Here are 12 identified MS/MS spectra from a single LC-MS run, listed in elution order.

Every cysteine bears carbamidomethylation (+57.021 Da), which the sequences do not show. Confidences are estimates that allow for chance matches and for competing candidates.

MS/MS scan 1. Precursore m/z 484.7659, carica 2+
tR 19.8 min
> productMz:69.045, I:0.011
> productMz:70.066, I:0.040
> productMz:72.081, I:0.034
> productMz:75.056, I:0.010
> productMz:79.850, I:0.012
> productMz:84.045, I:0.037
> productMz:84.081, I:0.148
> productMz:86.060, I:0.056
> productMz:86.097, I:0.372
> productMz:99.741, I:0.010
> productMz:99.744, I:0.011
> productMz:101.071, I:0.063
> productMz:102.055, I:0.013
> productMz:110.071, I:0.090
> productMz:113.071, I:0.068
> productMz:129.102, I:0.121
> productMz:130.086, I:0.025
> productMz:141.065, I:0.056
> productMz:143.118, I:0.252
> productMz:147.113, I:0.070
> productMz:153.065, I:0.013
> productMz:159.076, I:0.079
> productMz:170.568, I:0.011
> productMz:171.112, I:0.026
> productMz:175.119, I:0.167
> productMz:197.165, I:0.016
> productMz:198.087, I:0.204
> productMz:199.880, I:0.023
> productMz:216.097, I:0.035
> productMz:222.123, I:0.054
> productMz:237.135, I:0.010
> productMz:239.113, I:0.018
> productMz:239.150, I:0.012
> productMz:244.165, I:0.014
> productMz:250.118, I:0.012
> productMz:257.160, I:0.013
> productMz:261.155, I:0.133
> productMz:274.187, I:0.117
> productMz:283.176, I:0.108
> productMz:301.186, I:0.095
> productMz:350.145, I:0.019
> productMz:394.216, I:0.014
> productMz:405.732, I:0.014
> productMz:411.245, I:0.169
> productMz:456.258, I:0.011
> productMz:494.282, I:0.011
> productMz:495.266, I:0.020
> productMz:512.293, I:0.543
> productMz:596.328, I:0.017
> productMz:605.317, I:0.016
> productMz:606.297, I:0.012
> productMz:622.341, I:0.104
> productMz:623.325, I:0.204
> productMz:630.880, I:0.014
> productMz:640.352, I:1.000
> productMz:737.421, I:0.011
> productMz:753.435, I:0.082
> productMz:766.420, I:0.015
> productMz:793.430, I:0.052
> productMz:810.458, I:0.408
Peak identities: 175.119 y1 +R; 274.187 y2 +V; 411.245 y3 +H; 512.293 y4 +T; 640.352 y5 +Q; 753.435 y6 +I; 810.458 y7 +G; 405.732 y7^2; 456.258 y8^2 +T; 159.076 b2 +GT; 216.097 b3 +G; 257.160 y2-NH3; 394.216 y3-NH3; 494.282 y4-H2O; 495.266 y4-NH3; 622.341 y5-H2O; 623.325 y5-NH3; 793.430 y7-NH3; 141.065 b2-H2O; 198.087 b3-H2O; 143.118 int(GI-CO); 171.112 int(GI); 237.135 int(HV); 239.113 int(TH); 72.081 Imm-V; 84.045 Imm-Q-NH3; 86.097 Imm-L/I; 101.071 Imm-Q; 110.071 Imm-H
Best candidate: GTGIQTHVR
Certainty: confident
PTMs: none
Intensity explained: 78%

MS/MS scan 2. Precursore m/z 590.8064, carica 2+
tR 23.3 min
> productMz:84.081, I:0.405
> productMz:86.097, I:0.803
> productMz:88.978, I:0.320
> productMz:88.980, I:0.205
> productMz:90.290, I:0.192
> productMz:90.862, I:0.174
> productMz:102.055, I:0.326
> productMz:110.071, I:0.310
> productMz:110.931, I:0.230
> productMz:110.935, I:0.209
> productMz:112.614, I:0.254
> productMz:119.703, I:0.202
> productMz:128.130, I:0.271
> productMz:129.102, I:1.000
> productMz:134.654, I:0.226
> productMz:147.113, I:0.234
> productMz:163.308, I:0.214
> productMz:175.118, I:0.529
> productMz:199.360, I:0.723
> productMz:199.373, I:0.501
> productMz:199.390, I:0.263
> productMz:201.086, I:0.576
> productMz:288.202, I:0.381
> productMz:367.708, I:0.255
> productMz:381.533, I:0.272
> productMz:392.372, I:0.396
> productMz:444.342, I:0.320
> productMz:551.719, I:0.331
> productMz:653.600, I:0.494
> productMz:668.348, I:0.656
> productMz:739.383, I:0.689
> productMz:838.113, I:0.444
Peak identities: 175.118 y1 +R; 288.202 y2 +L; 668.348 y5 +HNE; 739.383 y6 +A; 201.086 b2 +EA; 102.055 a1; 86.097 Imm-L/I; 110.071 Imm-H
Best candidate: EAIQAHNELR
Certainty: confident
PTMs: none
Intensity explained: 34%

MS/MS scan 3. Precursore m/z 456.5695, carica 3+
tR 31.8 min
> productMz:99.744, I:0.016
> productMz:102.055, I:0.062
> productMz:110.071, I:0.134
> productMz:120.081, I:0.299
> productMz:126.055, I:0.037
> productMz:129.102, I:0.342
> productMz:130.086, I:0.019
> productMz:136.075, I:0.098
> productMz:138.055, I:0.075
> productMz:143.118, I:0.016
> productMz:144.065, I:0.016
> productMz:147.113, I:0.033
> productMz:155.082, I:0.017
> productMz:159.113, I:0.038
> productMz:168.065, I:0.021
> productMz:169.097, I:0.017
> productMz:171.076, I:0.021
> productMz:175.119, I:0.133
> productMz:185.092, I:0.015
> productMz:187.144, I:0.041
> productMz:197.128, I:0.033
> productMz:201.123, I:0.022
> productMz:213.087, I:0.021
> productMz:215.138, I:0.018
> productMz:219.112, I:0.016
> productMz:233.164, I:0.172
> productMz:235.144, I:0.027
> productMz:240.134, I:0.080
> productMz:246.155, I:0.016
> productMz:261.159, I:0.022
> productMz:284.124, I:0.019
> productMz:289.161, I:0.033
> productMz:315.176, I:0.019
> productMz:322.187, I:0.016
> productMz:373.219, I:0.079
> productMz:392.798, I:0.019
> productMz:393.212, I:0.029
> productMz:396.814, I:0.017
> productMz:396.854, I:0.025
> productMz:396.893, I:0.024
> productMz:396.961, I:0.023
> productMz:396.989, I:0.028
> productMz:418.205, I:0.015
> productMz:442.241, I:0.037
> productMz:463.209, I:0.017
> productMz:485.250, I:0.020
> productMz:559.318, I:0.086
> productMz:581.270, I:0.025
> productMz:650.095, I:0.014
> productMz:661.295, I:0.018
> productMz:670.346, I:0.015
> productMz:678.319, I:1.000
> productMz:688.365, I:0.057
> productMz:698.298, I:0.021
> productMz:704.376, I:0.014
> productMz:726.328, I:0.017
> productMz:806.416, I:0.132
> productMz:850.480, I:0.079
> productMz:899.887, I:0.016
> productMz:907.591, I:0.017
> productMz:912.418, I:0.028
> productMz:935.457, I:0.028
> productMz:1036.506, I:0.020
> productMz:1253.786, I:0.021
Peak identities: 175.119 y1 +R; 289.161 y3 +GG; 418.205 y4 +E; 581.270 y5 +Y; 678.319 y6 +P; 806.416 y7 +K; 935.457 y8 +E; 1036.506 y9 +T; 261.159 b2 +IF; 661.295 y6-NH3; 233.164 a2; 219.112 int(FA); 102.055 Imm-E; 120.081 Imm-F; 136.075 Imm-Y
Best candidate: IFATEKPYEGGR
Certainty: confident
PTMs: none
Intensity explained: 53%

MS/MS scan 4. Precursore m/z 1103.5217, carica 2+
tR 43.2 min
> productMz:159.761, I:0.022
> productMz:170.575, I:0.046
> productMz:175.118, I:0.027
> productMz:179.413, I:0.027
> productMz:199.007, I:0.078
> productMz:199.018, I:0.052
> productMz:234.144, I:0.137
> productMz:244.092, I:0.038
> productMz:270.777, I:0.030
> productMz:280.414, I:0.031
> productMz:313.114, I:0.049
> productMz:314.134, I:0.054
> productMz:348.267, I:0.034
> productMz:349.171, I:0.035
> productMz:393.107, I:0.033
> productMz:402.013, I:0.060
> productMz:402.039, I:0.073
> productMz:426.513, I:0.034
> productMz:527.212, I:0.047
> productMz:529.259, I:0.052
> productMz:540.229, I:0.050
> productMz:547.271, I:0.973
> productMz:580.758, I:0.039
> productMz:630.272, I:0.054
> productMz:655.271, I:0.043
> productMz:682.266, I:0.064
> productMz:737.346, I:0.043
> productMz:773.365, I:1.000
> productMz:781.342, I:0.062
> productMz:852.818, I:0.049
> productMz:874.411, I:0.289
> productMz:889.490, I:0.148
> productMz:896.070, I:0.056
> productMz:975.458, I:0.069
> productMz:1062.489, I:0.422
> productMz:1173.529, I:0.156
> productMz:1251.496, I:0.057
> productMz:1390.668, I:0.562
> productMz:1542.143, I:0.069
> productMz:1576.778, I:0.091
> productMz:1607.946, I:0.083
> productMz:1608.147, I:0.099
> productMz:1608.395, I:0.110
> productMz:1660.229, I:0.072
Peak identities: 234.144 y2 +SK; 349.171 y3 +D; 547.271 y5 +PT; 773.365 y7 +PE; 874.411 y8 +T; 975.458 y9 +T; 1062.489 y10 +S; 1390.668 y13 +SLQ; 1576.778 y15 +SV; 630.272 b6; 529.259 y5-H2O; 1173.529 y11-NH3; 244.092 int(NE); 314.134 int(PTD); 540.229 int(PEPTD)
Best candidate: GTIDNESVSLQSTTPEPTDSK
Certainty: fairly confident
PTMs: none
Intensity explained: 71%

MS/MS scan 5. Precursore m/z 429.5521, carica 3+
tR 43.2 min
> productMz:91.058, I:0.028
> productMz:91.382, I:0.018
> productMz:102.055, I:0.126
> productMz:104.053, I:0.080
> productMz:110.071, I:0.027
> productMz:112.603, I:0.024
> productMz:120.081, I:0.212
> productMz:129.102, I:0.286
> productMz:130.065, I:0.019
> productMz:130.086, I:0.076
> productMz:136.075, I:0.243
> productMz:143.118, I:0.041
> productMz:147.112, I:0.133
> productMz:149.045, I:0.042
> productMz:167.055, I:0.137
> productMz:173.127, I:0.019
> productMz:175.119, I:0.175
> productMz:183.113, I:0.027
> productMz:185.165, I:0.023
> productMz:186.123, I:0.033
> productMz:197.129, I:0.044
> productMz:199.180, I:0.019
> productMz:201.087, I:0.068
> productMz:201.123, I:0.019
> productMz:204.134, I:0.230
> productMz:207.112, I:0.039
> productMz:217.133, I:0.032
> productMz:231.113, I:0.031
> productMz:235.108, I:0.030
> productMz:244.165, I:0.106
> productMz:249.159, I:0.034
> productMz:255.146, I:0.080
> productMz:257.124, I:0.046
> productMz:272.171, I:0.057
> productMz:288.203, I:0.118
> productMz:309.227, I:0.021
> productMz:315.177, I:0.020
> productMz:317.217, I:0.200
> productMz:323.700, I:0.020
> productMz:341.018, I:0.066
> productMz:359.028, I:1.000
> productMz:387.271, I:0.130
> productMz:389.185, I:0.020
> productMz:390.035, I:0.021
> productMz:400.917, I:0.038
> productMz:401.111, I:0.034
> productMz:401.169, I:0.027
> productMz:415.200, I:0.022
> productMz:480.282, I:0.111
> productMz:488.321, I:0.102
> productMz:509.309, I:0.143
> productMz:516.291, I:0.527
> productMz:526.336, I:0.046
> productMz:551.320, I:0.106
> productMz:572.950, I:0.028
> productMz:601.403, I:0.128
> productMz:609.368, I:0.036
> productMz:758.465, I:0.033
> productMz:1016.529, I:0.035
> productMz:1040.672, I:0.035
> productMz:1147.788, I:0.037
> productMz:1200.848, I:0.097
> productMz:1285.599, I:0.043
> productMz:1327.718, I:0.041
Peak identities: 147.112 y1 +K; 204.134 y2 +G; 317.217 y3 +L; 480.282 y4 +Y; 551.320 y5 +A; 389.185 b3 +MKE; 129.102 y1-H2O; 130.086 y1-NH3; 186.123 y2-H2O; 102.055 Imm-E; 104.053 Imm-M; 120.081 Imm-F; 136.075 Imm-Y
Best candidate: MKEFAEAYLGK
Certainty: confident
PTMs: none
Intensity explained: 32%

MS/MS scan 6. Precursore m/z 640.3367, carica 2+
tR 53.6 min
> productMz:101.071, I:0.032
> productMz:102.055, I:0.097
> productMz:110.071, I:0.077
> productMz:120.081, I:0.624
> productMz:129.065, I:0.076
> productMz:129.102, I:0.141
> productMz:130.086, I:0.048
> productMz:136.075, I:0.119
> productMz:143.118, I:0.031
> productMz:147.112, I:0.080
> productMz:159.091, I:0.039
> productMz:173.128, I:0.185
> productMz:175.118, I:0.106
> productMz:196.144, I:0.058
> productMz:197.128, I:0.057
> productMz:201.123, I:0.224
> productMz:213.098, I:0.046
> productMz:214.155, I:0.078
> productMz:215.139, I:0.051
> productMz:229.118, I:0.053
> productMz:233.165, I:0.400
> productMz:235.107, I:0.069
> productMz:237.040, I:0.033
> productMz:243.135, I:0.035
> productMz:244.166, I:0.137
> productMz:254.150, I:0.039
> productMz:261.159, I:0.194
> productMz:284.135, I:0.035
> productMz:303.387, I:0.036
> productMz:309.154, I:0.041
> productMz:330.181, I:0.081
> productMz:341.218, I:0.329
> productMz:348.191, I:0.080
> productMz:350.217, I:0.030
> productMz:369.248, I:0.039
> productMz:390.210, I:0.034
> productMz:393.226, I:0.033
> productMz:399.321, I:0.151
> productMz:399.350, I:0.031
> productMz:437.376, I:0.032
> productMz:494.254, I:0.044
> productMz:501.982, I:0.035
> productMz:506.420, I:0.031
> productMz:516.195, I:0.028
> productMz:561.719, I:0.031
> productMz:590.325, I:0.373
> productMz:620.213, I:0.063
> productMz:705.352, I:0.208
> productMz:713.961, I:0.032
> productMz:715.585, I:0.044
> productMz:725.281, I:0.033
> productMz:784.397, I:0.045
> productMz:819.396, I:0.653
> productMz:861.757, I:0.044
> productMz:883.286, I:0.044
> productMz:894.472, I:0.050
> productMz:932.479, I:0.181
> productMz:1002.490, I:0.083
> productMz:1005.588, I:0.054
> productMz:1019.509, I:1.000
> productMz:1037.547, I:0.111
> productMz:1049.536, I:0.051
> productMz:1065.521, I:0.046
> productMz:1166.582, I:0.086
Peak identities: 175.118 y1 +R; 390.210 y3 +TN; 590.325 y5 +SI; 705.352 y6 +D; 819.396 y7 +N; 932.479 y8 +L; 1019.509 y9 +S; 1166.582 y10 +F; 261.159 b2 +LF; 348.191 b3 +S; 1002.490 y9-NH3; 330.181 b3-H2O; 233.165 a2; 173.128 int(SL-CO); 197.128 int(IT-H2O); 201.123 int(SL); 215.139 int(IT); 235.107 int(FS); 120.081 Imm-F
Best candidate: LFSLNDSITNR
Certainty: confident
PTMs: none
Intensity explained: 63%

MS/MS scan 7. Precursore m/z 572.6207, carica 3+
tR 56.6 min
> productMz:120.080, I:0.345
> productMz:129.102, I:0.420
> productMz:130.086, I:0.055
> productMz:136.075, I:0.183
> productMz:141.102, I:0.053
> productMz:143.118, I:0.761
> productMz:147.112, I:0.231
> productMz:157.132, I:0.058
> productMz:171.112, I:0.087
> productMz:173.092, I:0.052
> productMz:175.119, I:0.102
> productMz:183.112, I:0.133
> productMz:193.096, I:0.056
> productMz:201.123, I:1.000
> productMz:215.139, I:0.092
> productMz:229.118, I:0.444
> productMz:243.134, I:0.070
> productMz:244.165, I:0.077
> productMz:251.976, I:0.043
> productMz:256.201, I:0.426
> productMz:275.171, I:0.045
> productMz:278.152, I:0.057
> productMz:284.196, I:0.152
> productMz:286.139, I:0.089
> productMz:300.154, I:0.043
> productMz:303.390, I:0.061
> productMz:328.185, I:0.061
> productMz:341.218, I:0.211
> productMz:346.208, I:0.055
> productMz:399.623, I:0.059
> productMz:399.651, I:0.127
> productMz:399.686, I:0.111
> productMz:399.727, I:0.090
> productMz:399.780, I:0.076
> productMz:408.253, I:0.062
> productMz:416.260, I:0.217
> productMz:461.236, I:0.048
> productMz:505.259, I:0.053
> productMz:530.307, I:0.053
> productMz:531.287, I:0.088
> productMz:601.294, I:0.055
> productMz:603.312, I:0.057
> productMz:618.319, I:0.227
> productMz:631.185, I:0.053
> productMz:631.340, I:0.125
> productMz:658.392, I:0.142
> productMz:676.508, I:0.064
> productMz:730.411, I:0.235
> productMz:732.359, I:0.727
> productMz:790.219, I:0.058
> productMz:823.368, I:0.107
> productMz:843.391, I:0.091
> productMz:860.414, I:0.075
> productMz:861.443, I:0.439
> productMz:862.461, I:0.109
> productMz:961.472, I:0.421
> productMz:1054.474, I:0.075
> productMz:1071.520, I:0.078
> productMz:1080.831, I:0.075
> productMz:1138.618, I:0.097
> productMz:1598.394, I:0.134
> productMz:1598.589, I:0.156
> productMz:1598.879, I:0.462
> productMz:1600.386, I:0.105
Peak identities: 175.119 y1 +R; 416.260 y3 +LQ; 531.287 y4 +D; 618.319 y5 +S; 732.359 y6 +N; 860.414 y7 +Q; 961.472 y8 +T; 229.118 b2 +DL; 328.185 b3 +V; 601.294 y5-NH3; 843.391 y7-NH3; 1071.520 y9-H2O; 201.123 a2; 284.196 int(LVA); 286.139 int(VAD); 300.154 int(ADL)
Best candidate: DLVADLQTQNSDLQR
Certainty: confident
PTMs: none
Intensity explained: 36%

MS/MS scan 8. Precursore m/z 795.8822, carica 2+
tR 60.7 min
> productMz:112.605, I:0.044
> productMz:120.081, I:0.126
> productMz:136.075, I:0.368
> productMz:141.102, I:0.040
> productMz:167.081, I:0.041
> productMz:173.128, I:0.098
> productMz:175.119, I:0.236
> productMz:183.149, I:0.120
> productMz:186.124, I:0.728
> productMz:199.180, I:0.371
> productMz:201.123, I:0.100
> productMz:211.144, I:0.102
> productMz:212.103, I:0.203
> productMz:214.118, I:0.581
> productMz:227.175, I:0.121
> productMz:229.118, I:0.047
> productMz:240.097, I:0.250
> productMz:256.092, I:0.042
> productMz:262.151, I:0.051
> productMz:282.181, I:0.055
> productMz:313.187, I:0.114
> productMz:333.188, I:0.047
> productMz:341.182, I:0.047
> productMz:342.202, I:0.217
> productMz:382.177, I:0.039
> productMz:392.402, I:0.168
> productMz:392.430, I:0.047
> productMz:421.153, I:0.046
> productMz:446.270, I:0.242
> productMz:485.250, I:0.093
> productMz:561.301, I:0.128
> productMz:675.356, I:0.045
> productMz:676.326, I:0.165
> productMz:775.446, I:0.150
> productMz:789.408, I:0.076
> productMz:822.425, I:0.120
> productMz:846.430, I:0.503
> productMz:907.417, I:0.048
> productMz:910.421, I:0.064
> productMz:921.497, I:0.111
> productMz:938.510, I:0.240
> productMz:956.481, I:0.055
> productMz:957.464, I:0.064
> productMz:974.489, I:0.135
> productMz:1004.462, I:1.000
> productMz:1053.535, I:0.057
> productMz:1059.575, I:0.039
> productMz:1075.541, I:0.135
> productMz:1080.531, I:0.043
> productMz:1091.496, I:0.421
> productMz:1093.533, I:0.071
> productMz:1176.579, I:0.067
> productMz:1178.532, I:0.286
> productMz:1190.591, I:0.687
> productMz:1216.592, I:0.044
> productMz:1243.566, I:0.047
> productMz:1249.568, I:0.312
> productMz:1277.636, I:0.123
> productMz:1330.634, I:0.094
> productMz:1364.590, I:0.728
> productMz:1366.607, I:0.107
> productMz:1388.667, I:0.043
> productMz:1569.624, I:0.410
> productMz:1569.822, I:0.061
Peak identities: 175.119 y1 +R; 485.250 y3 +FY; 907.417 y6 +CYV; 1004.462 y7 +P; 1091.496 y8 +S; 1178.532 y9 +S; 1249.568 y10 +A; 1364.590 y11 +D; 227.175 b2 +LL; 342.202 b3 +D; 199.180 a2; 421.153 int(PCY); 120.081 Imm-F; 136.075 Imm-Y
Best candidate: LLDASSPCYVFYR
Certainty: confident
PTMs: only the fixed ones
Intensity explained: 38%

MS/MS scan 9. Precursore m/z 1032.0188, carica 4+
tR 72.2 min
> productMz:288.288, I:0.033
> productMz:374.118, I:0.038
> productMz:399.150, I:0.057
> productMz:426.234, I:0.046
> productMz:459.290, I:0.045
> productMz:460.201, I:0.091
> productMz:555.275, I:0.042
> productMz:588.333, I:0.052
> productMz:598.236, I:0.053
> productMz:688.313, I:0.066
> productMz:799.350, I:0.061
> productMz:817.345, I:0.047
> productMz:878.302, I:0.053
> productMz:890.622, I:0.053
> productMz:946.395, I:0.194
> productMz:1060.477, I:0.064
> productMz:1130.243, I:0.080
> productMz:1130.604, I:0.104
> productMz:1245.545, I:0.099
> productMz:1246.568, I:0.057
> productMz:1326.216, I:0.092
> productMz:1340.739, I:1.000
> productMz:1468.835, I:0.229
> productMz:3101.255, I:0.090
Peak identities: 459.290 y4; 588.333 y5 +E; 1130.604 y10; 1340.739 y12 +PL; 1468.835 y13 +K; 460.201 b4; 688.313 b6 +LD; 946.395 b8 +EE; 1245.545 b11 +IGE; 555.275 b5-H2O; 799.350 b7-H2O; 374.118 int(DEE); 426.234 int(PTLN)
Best candidate: TTQELDEEIGETEPTLNLDDNTVVKPLTDVQVEALQK
Certainty: fairly confident
PTMs: none
Intensity explained: 75%

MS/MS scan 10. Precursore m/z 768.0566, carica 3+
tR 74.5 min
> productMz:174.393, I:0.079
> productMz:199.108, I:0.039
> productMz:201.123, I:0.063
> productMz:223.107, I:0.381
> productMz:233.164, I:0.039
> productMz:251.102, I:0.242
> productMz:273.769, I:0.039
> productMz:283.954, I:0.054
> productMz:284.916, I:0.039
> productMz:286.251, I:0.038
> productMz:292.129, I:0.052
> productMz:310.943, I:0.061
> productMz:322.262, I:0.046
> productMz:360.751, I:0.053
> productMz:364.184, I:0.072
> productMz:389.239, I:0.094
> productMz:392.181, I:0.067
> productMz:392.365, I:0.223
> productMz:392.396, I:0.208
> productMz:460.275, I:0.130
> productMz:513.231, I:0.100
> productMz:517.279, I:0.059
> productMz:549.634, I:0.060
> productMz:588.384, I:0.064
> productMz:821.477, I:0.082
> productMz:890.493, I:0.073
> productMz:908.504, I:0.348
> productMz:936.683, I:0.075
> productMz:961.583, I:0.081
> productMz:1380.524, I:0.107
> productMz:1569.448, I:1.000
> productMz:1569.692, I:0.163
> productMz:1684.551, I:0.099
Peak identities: 389.239 y3 +LEK; 460.275 y4 +A; 821.477 y7 +TFI; 908.504 y8 +S; 251.102 b2 +SY; 364.184 b3 +I; 890.493 y8-H2O; 223.107 a2; 292.129 int(SGF); 513.231 int(PTQAD)
Best candidate: SYISGFQPTQADVSTFIALEK
Certainty: fairly confident
PTMs: none
Intensity explained: 36%

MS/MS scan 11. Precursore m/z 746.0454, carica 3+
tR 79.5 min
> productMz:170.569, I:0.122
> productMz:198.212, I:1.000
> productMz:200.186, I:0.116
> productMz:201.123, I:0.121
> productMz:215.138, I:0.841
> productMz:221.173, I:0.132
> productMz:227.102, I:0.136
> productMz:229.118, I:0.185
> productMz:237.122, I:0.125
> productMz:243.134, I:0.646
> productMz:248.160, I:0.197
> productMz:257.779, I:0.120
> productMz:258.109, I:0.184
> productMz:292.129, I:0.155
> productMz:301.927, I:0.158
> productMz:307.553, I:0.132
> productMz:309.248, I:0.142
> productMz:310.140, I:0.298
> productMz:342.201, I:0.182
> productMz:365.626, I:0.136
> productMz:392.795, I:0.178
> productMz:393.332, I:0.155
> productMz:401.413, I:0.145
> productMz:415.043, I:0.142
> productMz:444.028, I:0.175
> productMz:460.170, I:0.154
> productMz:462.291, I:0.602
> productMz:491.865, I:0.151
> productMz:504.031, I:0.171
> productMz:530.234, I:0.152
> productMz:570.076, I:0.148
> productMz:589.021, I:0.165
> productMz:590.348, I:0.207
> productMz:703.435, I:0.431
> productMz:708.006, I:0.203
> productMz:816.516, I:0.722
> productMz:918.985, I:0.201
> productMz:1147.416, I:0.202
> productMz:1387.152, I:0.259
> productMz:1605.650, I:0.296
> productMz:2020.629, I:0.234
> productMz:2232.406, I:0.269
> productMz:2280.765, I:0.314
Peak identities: 248.160 y2 +TK; 462.291 y4 +TL; 590.348 y5 +Q; 703.435 y6 +L; 816.516 y7 +L; 243.134 b2 +EL; 342.201 b3 +V; 215.138 a2
Best candidate: ELVESDPETYQELLQTLTK
Certainty: fairly confident
PTMs: none
Intensity explained: 35%

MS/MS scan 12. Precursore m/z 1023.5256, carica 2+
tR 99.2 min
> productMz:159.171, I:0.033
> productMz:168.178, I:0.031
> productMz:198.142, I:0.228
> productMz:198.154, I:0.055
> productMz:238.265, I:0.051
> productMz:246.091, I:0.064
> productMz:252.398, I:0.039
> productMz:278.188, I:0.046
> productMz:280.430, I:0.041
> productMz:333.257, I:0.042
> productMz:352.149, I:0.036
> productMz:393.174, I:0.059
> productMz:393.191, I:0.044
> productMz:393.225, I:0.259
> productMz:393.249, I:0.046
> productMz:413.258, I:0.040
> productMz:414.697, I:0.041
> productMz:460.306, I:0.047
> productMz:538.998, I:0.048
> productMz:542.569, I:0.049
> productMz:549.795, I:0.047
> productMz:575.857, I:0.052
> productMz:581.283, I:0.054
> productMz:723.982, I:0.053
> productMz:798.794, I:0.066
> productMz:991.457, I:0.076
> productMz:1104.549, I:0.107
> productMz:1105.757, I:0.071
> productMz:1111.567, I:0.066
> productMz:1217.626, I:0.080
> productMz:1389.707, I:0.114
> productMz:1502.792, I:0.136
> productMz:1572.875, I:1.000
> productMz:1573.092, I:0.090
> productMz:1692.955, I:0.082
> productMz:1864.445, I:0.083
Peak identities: 991.457 y8; 1104.549 y9 +L; 1217.626 y10 +L; 1389.707 y12 +AT; 1502.792 y13 +L; 246.091 b2 +NM
Best candidate: NMAQVLATLLQLGTECQR
Certainty: fairly confident
PTMs: only the fixed ones
Intensity explained: 17%

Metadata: In terms of species, the sample is from Schistosoma mansoni. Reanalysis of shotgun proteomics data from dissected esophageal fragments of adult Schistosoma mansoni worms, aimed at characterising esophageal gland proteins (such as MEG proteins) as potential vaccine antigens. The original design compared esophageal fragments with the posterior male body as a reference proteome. The sample: material: esophageal fragment of adult worm; time: adult, 45 days after mouse infection. The protease used was trypsin. Note that the instrument was Q Exactive HF.